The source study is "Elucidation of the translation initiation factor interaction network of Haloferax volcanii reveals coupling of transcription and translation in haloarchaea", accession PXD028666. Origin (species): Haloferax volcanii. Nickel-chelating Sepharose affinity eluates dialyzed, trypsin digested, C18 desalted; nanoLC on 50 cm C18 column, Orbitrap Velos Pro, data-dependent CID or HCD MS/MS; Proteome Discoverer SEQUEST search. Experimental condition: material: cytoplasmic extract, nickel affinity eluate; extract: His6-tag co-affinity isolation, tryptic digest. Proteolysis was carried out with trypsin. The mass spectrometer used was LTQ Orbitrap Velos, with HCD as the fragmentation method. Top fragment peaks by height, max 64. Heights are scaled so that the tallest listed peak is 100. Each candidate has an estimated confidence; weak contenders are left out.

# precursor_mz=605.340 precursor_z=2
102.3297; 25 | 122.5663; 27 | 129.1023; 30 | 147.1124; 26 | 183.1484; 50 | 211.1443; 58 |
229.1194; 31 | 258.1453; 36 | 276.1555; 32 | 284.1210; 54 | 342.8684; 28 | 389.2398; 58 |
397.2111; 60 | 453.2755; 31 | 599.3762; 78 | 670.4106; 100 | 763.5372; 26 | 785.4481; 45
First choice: [-17.0265]-QSLLDAPIIEK
Probability: 0.99
PTMs: cyclisation to pyroglutamate on the N-terminus | Elemental formula: C55H92N12O18 | Explained intensity: 76% | Protein: HGPRTase-like protein 1 (HVO_1072, D4GVR1) | Stretches of unproven order: Q1-L4, P7-I8
Assignments: 129.10 -> y1-18, 147.11 -> y1, 183.15 -> int PI-28, 211.14 -> int PI, 229.12 -> int LD, 258.15 -> y2-18, 276.16 -> y2, 389.24 -> y3, 397.21 -> int LDAP, 599.38 -> y5, 670.41 -> y6, 785.45 -> y7